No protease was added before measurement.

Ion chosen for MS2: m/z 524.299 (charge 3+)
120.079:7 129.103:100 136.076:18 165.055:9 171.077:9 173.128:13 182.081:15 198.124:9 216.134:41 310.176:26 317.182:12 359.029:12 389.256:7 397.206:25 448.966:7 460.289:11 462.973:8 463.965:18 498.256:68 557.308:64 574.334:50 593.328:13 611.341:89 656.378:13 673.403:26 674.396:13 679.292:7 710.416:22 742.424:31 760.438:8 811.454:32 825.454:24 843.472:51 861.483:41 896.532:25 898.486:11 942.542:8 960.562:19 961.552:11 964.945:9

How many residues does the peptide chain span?
Peptide length = 14 residues.

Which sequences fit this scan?
KFLANVSTVLTSKY
Assignment confidence: 0.99

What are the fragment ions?
182.08,y1+ +Y
310.18,y2+ +K
397.21,y3+ +S
498.26,y4+ +T
611.34,y5+ +L
710.42,y6+ +V
811.45,y7+ +T
898.49,y8+ +S
389.26,b3+ +KFL
460.29,b4+ +A
574.33,b5+ +N
673.40,b6+ +V
760.44,b7+ +S
861.48,b8+ +T
960.56,b9+ +V
593.33,y5-H2O+
557.31,b5-NH3+
656.38,b6-NH3+
742.42,b7-H2O+
843.47,b8-H2O+
942.54,b9-H2O+
198.12,int. SK-H2O
216.13,int. SK
317.18,int. TSK
120.08,imm F
136.08,imm Y